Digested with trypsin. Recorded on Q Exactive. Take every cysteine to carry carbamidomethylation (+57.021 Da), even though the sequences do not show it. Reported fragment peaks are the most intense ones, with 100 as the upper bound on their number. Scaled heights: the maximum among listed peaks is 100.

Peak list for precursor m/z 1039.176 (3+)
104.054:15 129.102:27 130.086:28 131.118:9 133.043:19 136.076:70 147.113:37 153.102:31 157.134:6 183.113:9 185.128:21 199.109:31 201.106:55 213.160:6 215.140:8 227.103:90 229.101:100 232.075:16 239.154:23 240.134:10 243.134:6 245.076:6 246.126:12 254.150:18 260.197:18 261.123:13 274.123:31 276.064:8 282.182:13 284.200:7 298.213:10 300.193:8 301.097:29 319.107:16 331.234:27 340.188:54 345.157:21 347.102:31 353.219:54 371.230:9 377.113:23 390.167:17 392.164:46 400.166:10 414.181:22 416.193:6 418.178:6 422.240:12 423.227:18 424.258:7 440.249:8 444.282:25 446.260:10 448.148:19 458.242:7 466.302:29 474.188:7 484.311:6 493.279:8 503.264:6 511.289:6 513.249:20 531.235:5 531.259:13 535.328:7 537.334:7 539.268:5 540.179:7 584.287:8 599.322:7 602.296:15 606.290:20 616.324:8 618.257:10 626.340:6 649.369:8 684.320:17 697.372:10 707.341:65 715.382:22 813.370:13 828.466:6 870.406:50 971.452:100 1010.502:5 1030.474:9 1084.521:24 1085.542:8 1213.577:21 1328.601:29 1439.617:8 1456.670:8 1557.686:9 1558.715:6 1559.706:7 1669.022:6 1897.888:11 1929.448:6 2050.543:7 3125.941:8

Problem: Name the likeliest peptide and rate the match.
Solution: LCASVLALPMYPELTQDEITYTCDAIK
Confidence: highly likely, 95%

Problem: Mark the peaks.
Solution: 104.05 [imm(M)] | 129.10 [y1-H2O] | 130.09 [y1-NH3] | 133.04 [imm(C(cam))] | 136.08 [imm(Y)] | 147.11 [y1] | 246.13 [a2] | 260.20 [y2] | 274.12 [b2] | 282.18 [int(ALP)] | 298.21 [int(LAL)] | 300.19 [int(SVL)] | 301.10 [int(CAS-H2O)] | 319.11 [int(CAS)] | 331.23 [y3] | 340.19 [int(PEL)] | 345.16 [b3] | 347.10 [int(CDA)] | 371.23 [int(ASVL)] | 377.11 [int(TCD)] | 390.17 [int(YPE)] | 392.16 [int(PMY)] | 414.18 [b4-H2O] | 418.18 [int(CASV)] | 446.26 [y4] | 448.15 [int(TCDA)] | 503.26 [a5] | 513.25 [b5-H2O] | 531.26 [b5] | 540.18 [int(YTCD)] | 606.29 [y5] | 618.26 [int(PMYPE)] | 626.34 [b6-H2O] | 684.32 [int(PELTQD)] | 697.37 [b7-H2O] | 707.34 [y6] | 715.38 [b7] | 828.47 [b8] | 870.41 [y7] | 971.45 [y8] | 1030.47 [y17(2+)] | 1084.52 [y9] | 1213.58 [y10] | 1328.60 [y11] | 1439.62 [y12-NH3] | 1456.67 [y12] | 1557.69 [y13]